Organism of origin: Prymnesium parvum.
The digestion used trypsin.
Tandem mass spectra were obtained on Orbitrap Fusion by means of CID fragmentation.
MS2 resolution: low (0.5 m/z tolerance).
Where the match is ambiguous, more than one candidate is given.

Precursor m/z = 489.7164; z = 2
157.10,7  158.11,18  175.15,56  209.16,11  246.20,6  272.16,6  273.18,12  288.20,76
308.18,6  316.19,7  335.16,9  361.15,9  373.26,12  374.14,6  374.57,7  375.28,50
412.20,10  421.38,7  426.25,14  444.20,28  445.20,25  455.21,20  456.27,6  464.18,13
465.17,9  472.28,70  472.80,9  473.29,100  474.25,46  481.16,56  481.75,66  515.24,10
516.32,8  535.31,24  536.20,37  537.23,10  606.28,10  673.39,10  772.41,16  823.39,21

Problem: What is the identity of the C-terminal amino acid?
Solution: Arginine, written R.

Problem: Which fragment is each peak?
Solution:
- y(1)-NH3, 158.11
- y(1), 175.15
- b(3), 272.16
- y(2), 335.16
- b(4), 373.26
- b(5)-H2O, 426.25
- b(5), 444.20
- y(3), 464.18
- p-H2O^2+, 481.16
- b(6), 515.24
- y(4), 535.31
- y(5), 606.28

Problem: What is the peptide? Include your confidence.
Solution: GVDTAAEC[Carbamidomethyl]R 99%

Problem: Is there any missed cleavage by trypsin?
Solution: Zero missed sites.

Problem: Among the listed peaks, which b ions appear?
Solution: b3, b4, b5 and b6.